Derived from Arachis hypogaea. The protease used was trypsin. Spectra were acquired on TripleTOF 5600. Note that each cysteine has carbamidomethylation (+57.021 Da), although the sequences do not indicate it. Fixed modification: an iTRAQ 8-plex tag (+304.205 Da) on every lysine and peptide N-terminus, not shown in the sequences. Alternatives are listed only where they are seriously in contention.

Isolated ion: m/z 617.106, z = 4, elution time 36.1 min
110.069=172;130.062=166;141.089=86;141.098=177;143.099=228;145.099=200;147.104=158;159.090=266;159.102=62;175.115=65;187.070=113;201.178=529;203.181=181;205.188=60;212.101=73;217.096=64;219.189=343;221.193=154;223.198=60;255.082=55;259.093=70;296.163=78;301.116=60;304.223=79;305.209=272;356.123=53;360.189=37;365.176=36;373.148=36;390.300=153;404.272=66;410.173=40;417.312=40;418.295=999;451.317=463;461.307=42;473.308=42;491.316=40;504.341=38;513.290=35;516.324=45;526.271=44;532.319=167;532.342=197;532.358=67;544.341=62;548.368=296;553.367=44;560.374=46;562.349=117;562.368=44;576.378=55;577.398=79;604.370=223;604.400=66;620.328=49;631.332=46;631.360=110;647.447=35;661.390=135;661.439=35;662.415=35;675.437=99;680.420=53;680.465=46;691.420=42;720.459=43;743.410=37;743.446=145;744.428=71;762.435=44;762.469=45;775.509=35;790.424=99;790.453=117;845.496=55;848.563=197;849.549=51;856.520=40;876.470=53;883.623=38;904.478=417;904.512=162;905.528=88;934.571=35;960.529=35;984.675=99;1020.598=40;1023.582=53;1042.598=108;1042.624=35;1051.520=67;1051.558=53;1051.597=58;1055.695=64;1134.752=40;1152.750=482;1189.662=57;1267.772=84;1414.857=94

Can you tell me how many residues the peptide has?
13 residues.

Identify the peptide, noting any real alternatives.
1) LWGENFFDPATKK (prob. 99%)

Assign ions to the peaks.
{"immonium W": 159.090, "internal GEN": 301.116, "whole tag": 305.209, "internal WGE": 373.148, "a1": 390.300, "b1": 418.295, "y1": 451.317, "a2": 576.378, "b2": 604.370, "b3": 661.390, "b4": 790.453, "y2": 883.623, "b5": 904.478, "y3": 984.675, "b6": 1051.558, "y4": 1055.695, "y5-H2O": 1134.752, "y5": 1152.750, "y6": 1267.772, "y7": 1414.857}

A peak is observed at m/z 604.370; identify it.
m/z 604.370 is labelled b2, which refers to the first 2 residues (LW), charge 1+.

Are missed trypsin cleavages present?
1 altogether: after K12.